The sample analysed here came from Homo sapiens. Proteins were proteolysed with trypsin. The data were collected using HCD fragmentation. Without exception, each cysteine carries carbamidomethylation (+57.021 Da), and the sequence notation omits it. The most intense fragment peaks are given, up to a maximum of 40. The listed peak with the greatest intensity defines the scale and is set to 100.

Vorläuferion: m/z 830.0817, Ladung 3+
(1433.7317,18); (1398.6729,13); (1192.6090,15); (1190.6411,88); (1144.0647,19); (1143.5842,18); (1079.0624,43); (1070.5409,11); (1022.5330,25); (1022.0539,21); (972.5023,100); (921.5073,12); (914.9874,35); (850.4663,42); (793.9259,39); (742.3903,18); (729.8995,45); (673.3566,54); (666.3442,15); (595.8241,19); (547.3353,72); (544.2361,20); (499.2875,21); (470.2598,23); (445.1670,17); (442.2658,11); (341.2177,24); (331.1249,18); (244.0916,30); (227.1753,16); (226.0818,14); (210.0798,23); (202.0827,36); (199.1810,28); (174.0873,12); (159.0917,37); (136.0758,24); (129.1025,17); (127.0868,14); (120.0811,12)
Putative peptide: NSENVDELQLPEGFRPDFRPK as its M+1 isotope
Conf.: very likely
Calculated monoisotopic mass: 2486.2190 Da
Neutral mass: 2487.223 Da (M+1 peak)
Fragment ions: 547.3353 = y4, 673.3566 = y11^2+, 729.8995 = y12^2+, 793.9259 = y13^2+, 850.4663 = y14^2+, 914.9874 = y15^2+, 972.5023 = y16^2+, 1079.0624 = y18^2+, 1143.5842 = y19^2+, 202.0827 = b2, 331.1249 = b3, 445.1670 = b4, 544.2361 = b5, 129.1025 = y1-H2O, 742.3903 = y6-NH3, 1070.5409 = y18-NH3^2+, 174.0873 = a2, 226.0818 = internal EN-H2O, 244.0916 = internal EN, 120.0811 = imm. F